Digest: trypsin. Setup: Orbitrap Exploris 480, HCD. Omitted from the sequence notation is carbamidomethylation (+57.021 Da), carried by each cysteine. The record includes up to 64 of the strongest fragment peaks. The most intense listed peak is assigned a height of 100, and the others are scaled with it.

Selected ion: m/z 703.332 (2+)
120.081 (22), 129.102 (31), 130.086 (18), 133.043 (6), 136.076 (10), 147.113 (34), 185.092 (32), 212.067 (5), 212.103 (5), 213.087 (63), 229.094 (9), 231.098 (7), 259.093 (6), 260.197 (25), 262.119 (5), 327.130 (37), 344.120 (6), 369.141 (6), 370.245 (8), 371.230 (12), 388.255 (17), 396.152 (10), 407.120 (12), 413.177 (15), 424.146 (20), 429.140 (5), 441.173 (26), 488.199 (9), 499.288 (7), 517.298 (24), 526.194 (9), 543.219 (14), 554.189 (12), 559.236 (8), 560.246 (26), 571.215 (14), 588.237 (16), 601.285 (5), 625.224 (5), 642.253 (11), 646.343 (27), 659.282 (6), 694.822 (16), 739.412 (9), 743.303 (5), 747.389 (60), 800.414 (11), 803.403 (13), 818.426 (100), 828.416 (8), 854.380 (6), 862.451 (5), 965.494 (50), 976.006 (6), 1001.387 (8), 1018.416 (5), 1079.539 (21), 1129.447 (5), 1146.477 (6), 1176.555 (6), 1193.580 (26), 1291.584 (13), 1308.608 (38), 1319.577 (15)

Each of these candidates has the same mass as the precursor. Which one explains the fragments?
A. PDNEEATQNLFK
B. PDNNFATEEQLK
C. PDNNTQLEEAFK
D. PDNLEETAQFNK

B, i.e. PDNNFATEEQLK. b and y ion matches: 6 for A, 18 for B, 8 for C and 6 for D.

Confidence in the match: 99%
Annotated peaks: {"147.113": "y1", "260.197": "y2", "388.255": "y3", "517.298": "y4", "646.343": "y5", "747.389": "y6", "818.426": "y7", "965.494": "y8", "1079.539": "y9", "1193.580": "y10", "1308.608": "y11", "213.087": "b2", "327.130": "b3", "441.173": "b4", "588.237": "b5", "659.282": "b6", "1018.416": "b9", "1146.477": "b10", "129.102": "y1-H2O", "130.086": "y1-NH3", "370.245": "y3-H2O", "371.230": "y3-NH3", "499.288": "y4-H2O", "800.414": "y7-H2O", "1176.555": "y10-NH3", "1291.584": "y11-NH3", "424.146": "b4-NH3", "571.215": "b5-NH3", "642.253": "b6-NH3", "743.303": "b7-NH3", "1001.387": "b9-NH3", "1129.447": "b10-NH3", "185.092": "a2", "413.177": "a4", "560.246": "a5", "694.822": "precursor-NH3²⁺", "229.094": "int. NN", "231.098": "int. TE", "259.093": "int. EE", "262.119": "int. NF", "344.120": "int. DNN", "488.199": "int. TEEQ", "120.081": "imm(F)"}